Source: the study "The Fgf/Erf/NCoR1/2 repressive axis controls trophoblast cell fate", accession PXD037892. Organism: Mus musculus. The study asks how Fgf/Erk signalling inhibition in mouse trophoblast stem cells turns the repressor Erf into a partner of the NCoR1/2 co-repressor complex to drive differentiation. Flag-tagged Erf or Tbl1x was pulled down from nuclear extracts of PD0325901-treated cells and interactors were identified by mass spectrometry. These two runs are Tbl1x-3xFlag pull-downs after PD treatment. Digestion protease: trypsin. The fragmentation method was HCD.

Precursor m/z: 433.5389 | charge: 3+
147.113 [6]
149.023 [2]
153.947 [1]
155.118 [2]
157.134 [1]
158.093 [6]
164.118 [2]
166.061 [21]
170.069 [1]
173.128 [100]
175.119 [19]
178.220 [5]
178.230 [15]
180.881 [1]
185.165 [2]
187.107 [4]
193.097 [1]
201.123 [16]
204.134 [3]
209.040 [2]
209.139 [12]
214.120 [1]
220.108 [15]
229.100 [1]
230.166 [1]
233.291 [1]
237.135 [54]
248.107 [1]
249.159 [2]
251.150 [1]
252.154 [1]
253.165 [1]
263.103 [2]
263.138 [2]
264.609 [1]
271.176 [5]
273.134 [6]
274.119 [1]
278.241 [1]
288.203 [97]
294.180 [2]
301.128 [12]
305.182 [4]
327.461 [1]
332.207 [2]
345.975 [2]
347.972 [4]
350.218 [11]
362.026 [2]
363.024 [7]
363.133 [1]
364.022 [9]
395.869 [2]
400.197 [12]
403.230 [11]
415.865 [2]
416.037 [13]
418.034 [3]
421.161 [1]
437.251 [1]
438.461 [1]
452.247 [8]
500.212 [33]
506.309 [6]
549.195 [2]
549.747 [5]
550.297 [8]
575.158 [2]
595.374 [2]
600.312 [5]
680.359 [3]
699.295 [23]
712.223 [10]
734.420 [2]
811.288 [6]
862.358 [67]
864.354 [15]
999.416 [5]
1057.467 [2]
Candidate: SLVHYC[Methylthio]FDLR
Certainty: very strong
Modifications: methylthio (MMTS) blocking on C6 | Calculated mass: 1297.5947 Da | Mass error: +0.1 ppm | Cleavages seen: 8 of 9 | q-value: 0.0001 | Protein: Replication factor C subunit 1 (Rfc1, P35601) | Location: 746-755 | Observed mass: 1297.595 Da
Fragment assignments:
* 158.093 = y1-NH3
* 173.128 = a2
* 175.119 = y1
* 201.123 = b2
* 209.139 = internal-VH-CO
* 237.135 = internal-VH
* 263.103 = internal-FD
* 271.176 = y2-NH3
* 273.134 = internal-HY-CO
* 288.203 = y2
* 301.128 = internal-HY
* 350.218 = internal-LVH
* 400.197 = internal-VHY
* 403.230 = y3
* 437.251 = b4
* 500.212 = y7++
* 549.195 = internal-VHYC[Methylthio]
* 549.747 = y8++
* 550.297 = y4
* 600.312 = b5
* 699.295 = y5
* 862.358 = y6
* 999.416 = y7